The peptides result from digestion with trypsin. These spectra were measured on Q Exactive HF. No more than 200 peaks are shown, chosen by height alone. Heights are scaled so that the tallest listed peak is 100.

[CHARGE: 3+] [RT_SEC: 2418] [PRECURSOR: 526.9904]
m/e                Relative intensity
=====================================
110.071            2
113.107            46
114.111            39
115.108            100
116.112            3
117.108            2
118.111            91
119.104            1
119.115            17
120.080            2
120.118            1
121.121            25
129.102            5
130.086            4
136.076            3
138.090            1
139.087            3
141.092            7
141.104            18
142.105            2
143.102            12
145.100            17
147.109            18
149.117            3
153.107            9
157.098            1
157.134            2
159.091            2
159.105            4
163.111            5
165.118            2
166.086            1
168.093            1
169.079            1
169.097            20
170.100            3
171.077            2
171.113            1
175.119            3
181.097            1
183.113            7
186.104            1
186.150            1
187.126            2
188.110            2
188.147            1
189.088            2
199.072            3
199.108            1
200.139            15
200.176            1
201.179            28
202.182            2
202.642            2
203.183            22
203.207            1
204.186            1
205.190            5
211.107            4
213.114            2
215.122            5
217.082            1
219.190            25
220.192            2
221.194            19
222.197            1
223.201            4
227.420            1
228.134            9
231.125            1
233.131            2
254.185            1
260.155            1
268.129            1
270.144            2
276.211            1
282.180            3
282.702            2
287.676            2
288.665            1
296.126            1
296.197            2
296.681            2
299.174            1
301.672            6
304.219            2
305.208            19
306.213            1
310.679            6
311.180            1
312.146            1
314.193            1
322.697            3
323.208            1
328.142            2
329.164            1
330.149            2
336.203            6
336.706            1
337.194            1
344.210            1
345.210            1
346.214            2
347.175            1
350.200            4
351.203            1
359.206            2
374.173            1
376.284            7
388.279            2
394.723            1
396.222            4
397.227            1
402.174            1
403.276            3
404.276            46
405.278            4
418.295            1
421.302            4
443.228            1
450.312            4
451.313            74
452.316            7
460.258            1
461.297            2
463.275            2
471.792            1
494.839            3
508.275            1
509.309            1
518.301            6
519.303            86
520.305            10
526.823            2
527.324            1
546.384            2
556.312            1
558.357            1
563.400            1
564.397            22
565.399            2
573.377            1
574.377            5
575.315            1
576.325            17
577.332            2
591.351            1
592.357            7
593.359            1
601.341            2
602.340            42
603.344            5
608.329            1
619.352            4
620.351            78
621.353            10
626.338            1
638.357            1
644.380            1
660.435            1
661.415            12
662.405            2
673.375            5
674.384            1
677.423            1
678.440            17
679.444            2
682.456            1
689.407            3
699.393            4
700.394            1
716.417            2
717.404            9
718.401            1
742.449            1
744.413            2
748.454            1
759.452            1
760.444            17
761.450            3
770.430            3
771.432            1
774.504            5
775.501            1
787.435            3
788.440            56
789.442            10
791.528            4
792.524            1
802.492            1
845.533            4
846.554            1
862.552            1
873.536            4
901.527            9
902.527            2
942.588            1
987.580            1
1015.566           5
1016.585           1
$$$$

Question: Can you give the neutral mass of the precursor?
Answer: 1577.949 Da, from (m/z − 1.00728) × 3.

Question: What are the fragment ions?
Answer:
tag reporter	113.107
tag reporter	114.111
tag reporter	115.108
tag reporter	116.112
tag reporter	117.108
tag reporter	118.111
tag reporter	119.104
tag reporter	119.115
tag reporter	120.118
tag reporter	121.121
internal PA	169.097
internal PA 13C	170.100
internal TP-CO	171.113
internal TP-H2O	181.097
internal DT-H2O	199.072
internal TP	199.108
internal LN-CO	200.139
internal DT	217.082
internal LN	228.134
internal TPA	270.144
internal PAL	282.180
y2 2+	282.702
whole tag	305.208
whole tag 13C	306.213
a1	376.284
internal PALN	396.222
internal PALN 13C	397.227
b1	404.276
b1 13C	405.278
y1	451.313
y1 13C	452.316
y6-NH3 2+	471.792
b2	519.303
b2 13C	520.305
y2-H2O	546.384
y2	564.397
y2 13C	565.399
a3	592.357
a3 13C	593.359
b3-H2O	602.340
b3-H2O 13C	603.344
b3	620.351
b3 13C	621.353
y3-NH3	661.415
y3	678.440
y3 13C	679.444
a4	689.407
b4-H2O	699.393
b4-H2O 13C	700.394
b4	717.404
b4 13C	718.401
a5	760.444
a5 13C	761.450
b5-H2O	770.430
b5-H2O 13C	771.432
y4-NH3	774.504
y4-NH3 13C	775.501
b5	788.440
b5 13C	789.442
y4	791.528
y5-NH3	845.533
y5	862.552
b6	901.527
b6 13C	902.527
y6-NH3	942.588
b7	1015.566

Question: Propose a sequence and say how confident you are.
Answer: [iTRAQ8plex]-VDTPALNLK[iTRAQ8plex]
Estimated confidence: 99%

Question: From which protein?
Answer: Collagen alpha-3(VI) chain (A0A8C2RV80), residues 955 to 963; it is shared, with other genes numbering 9.

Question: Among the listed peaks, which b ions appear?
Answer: b1, b2, b3, b4, b5, b6 and b7.

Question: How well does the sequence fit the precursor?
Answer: Calc. m/z 526.9940, error -6.9 ppm.

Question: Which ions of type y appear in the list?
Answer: y1, y2, y3, y4 and y5.